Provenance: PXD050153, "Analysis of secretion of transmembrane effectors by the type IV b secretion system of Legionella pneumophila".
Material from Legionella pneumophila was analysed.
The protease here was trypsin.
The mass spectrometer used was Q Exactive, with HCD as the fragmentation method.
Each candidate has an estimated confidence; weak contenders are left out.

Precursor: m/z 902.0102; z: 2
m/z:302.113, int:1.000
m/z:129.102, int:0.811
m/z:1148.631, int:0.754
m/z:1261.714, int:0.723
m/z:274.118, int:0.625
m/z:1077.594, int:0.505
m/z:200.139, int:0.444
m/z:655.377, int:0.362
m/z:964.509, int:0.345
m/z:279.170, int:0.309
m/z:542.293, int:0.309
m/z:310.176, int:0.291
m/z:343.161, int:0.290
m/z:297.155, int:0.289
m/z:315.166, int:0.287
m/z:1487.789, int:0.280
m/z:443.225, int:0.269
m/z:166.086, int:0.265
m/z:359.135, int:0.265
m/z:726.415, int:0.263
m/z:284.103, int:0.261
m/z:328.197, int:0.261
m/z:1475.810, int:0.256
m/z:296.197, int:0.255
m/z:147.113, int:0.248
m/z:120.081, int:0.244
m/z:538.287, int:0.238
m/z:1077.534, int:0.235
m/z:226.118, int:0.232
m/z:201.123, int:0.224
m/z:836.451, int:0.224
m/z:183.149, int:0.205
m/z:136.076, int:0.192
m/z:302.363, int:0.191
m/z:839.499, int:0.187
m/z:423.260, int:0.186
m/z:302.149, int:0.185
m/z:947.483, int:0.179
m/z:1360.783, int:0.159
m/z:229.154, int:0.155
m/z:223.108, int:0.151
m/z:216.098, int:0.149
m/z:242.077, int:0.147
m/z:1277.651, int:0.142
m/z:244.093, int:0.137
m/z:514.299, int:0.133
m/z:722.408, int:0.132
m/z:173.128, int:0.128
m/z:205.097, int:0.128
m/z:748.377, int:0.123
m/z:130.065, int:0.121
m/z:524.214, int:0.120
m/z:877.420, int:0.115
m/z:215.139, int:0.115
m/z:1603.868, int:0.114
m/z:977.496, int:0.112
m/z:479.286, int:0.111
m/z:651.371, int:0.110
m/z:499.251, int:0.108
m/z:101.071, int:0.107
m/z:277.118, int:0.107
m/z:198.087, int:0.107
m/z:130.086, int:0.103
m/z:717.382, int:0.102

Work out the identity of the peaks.
147.113 -> y1, 310.176 -> y2, 423.260 -> y3, 538.287 -> y4, 651.371 -> y5, 722.408 -> y6, 836.451 -> y7, 964.509 -> y8, 1077.594 -> y9, 1148.631 -> y10, 1261.714 -> y11, 1360.783 -> y12, 1475.810 -> y13, 1603.868 -> y14, 200.139 -> b2, 328.197 -> b3, 443.225 -> b4, 542.293 -> b5, 655.377 -> b6, 726.415 -> b7, 839.499 -> b8, 129.102 -> y1-H2O, 130.086 -> y1-NH3, 947.483 -> y8-NH3, 514.299 -> a5, 216.098 -> int(QD-CO), 244.093 -> int(QD), 343.161 -> int(QDV), 101.071 -> Q immonium, 136.076 -> Y immonium

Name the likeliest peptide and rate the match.
* AKQDVLAIQNALDLYK	fairly confident

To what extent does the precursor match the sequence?
That is an error of +6.7 ppm, since the calculated m/z is 902.0042.

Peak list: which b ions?
b2, b3, b4, b5, b6, b7 and b8.

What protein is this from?
Type II secretion system core protein G (gspG, A0AAN5Q898), residues 42 to 57; the same sequence is also encoded elsewhere (other genes: 1).

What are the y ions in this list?
y1, y2, y3, y4, y5, y6, y7, y8, y9, y10, y11, y12, y13 and y14.